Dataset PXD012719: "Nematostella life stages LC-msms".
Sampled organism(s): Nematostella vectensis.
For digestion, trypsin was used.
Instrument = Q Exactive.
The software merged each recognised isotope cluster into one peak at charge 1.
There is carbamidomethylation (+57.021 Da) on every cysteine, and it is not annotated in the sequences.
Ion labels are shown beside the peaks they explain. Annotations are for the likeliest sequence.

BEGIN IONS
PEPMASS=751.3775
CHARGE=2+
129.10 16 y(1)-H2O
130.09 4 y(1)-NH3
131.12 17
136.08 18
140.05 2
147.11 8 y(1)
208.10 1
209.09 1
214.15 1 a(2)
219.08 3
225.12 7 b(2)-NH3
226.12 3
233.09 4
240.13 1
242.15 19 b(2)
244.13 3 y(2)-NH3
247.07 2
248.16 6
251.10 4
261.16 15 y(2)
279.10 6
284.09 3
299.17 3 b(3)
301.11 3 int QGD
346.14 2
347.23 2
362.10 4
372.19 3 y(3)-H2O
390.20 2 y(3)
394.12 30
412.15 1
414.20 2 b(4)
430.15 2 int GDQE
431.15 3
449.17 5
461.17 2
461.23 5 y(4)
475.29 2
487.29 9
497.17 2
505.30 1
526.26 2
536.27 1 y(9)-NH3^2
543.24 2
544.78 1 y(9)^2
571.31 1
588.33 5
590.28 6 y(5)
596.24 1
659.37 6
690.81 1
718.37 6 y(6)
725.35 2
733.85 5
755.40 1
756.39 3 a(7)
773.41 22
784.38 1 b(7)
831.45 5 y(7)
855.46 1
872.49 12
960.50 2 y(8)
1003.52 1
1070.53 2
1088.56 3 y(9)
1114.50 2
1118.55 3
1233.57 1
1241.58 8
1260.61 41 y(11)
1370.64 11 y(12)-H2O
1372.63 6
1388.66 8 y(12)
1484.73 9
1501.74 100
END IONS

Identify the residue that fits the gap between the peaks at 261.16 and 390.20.
The gap comes to 129.04. The residue that fits is glutamate (E), residue mass 129.04.

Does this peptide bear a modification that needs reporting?
No, nothing to report.

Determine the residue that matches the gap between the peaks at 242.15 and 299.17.
Difference 57.02, in line with glycine (G) (residue mass 57.02).

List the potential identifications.
LQGDQELKEAENK
Posterior probability: 0.99